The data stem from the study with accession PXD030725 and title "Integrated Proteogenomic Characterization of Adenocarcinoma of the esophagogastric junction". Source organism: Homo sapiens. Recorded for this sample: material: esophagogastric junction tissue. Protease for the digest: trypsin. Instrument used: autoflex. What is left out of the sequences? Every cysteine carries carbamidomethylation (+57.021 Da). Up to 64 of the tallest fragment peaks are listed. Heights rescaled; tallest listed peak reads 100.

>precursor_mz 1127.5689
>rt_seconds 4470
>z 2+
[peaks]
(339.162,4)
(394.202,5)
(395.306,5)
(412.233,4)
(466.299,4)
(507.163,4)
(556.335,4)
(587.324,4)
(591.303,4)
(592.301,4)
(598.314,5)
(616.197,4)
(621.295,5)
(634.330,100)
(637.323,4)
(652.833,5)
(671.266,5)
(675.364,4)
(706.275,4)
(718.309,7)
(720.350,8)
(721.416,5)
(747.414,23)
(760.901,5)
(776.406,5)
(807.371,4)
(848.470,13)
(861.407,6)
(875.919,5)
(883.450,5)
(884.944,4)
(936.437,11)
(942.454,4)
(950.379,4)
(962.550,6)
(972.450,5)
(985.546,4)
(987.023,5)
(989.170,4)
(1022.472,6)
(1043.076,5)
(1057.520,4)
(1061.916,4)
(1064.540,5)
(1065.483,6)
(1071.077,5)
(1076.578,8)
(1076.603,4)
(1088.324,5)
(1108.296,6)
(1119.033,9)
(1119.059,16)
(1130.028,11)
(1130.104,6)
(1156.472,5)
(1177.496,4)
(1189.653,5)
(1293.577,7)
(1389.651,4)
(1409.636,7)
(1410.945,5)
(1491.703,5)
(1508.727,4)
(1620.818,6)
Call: VITNYESEELDLTLPTNFR [99%]
Modified residues: none
Chemical formula: C100H156N24O35
Theoretical neutral mass: 2253.1165 Da
Mass error: +3.0 ppm
Explained intensity: 45%
Bonds covered: 9 of 18
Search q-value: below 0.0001
Protein's organism: Homo sapiens
Measured neutral mass: 2253.123 Da
Ions assigned: 634.330: y5; 747.414: y6; 1119.059: p-NH3++; 848.470: y7; 936.437: b8; 1076.578: y9; 720.350: b6; 1293.577: b11; 1620.818: b14; 1065.483: b9; 1189.653: y10; 591.303: b5; 1389.651: b12-NH3